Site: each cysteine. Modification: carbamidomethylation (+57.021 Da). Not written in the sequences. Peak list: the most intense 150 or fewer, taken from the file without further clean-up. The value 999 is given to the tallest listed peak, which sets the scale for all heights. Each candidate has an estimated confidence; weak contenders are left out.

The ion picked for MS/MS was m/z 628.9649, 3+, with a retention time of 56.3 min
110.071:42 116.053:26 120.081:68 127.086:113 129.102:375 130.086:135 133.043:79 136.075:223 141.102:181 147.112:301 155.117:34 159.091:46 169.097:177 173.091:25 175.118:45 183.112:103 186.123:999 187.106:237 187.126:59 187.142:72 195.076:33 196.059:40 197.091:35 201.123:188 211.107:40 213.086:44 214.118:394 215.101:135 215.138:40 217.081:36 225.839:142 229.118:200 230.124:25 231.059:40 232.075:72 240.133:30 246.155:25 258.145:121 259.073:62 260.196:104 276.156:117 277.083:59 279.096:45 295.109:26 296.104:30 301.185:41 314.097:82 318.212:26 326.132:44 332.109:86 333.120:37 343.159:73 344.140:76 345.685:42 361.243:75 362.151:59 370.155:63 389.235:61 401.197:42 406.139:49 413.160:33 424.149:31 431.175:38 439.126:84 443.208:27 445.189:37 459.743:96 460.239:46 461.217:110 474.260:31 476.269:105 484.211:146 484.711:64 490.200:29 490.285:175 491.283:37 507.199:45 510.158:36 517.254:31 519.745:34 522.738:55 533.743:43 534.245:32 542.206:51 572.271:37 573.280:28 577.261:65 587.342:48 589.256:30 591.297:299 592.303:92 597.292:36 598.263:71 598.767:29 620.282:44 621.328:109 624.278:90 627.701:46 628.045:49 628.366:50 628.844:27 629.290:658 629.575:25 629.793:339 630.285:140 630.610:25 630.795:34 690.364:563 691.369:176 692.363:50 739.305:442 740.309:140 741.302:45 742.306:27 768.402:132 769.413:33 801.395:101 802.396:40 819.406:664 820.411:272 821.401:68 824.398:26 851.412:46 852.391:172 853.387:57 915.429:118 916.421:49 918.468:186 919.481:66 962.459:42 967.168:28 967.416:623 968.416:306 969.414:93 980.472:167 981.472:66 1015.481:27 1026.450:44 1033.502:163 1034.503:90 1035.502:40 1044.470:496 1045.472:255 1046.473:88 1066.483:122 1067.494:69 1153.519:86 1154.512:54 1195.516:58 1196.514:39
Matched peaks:
m/z 147.112: y1+
m/z 260.196: y2+
m/z 361.243: y3+
m/z 476.269: y4+
m/z 591.297: y5+
m/z 690.364: y6+
m/z 345.685: y6++
m/z 819.406: y7+
m/z 918.468: y8+
m/z 459.743: y8++
m/z 1033.502: y9+
m/z 517.254: y9++
m/z 301.185: b3+
m/z 461.217: b4+
m/z 624.278: b5+
m/z 739.305: b6+
m/z 370.155: b6++
m/z 852.391: b7+
m/z 967.416: b8+
m/z 484.211: b8++
m/z 1066.483: b9+
m/z 533.743: b9++
m/z 1195.516: b10+
m/z 598.263: b10++
m/z 129.102: y1-H2O+
m/z 130.086: y1-NH3+
m/z 230.124: y4-NH3++
m/z 801.395: y7-H2O+
m/z 401.197: y7-H2O++
m/z 1015.481: y9-H2O+
m/z 443.208: b4-H2O+
m/z 589.256: b10-H2O++
m/z 824.398: a7+
m/z 173.091: int. TA
m/z 187.106: int. DV-CO
m/z 187.142: int. TL-CO
m/z 201.123: int. DI-CO
m/z 215.101: int. DV
m/z 215.138: int. TL
m/z 217.081: int. DT
m/z 229.118: int. DI
m/z 231.059: int. DD
m/z 232.075: int. AC
m/z 279.096: int. YD
m/z 314.097: int. DDT-H2O
m/z 332.109: int. DDT
m/z 333.120: int. TAC
m/z 431.175: int. VDDT
m/z 439.126: int. CYD
m/z 445.189: int. DDTL
m/z 133.043: immonium C(cam)
m/z 136.075: immonium Y
m/z 484.711: b8++ isotope
m/z 534.245: b9++ isotope
m/z 592.303: y5+ isotope
m/z 598.767: b10++ isotope
m/z 691.369: y6+ isotope
m/z 740.309: b6+ isotope
m/z 802.396: y7-H2O+ isotope
m/z 820.411: y7+ isotope
m/z 853.387: b7+ isotope
m/z 968.416: b8+ isotope
m/z 969.414: b8+ 2nd isotope
m/z 1034.503: y9+ isotope
m/z 1035.502: y9+ 2nd isotope
m/z 1067.494: b9+ isotope
m/z 1196.514: b10+ isotope
Best candidate: KTACYDIDVEVDDTLK
Probability correct: 99%
Lower-ranked matches: -
Elemental formula: C80H129N19O31S; Precursor mass error: -5.0 ppm; Share of listed intensity explained: 53%; Bond coverage: 13 of 15; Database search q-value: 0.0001; Residues whose order the peaks leave open: K1-A3
Probable co-eluting peptide: NVEM[+15.9949]FMTIEK (2+, m/z 629.29): b2+ 214.118, y2+ 276.156, b3+ 343.159, y3+ 389.235, y4+ 490.285, y5+ 621.328, y7+ 915.429, y8+ 1044.470

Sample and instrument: This one is from Homo sapiens. Recorded for this sample: strain: Expi293F; material: purified recombinant PBAF complex bound to acetylated nucleosome; treatment: DSS cross-linking with ADP-BeF3. The protease here was trypsin. MS instrument: Q Exactive | fragmentation: HCD.